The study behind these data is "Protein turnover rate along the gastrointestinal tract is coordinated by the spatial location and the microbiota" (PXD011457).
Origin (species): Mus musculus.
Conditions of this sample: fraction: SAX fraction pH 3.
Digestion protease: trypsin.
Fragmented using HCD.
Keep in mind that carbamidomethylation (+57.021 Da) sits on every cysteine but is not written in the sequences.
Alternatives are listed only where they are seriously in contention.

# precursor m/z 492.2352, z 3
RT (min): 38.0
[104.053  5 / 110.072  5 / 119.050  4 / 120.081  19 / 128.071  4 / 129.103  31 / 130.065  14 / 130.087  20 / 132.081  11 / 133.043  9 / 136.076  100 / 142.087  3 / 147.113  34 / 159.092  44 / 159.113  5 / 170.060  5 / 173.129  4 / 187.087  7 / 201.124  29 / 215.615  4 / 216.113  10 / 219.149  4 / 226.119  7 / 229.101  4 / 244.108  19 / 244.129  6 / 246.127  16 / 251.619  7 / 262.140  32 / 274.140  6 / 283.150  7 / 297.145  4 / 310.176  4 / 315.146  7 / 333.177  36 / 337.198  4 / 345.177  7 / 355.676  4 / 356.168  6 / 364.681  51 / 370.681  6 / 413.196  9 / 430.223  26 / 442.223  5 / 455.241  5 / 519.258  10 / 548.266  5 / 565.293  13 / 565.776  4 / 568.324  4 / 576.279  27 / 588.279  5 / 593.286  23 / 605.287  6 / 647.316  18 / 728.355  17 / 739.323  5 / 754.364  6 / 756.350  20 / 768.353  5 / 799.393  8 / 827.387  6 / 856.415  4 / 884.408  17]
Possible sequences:
1) ESPVTVDAEVADDK: 90%
PTMs: none
Calculated monoisotopic mass: 1473.6835 Da
Mass error: +0.2 ppm
Intensity explained: 19%
Bond coverage: 6 of 13
Precursor neutral mass: 1473.684 Da
Order not fixed by the main ion series: E1-V4, T5-D7, V10-D12
Peak annotations:
mz,ion
147.113,y1
262.140,y2
274.140,y5++
413.196,b4
728.355,b7
799.393,b8
129.103,y1-H2O
130.087,y1-NH3
244.129,y2-H2O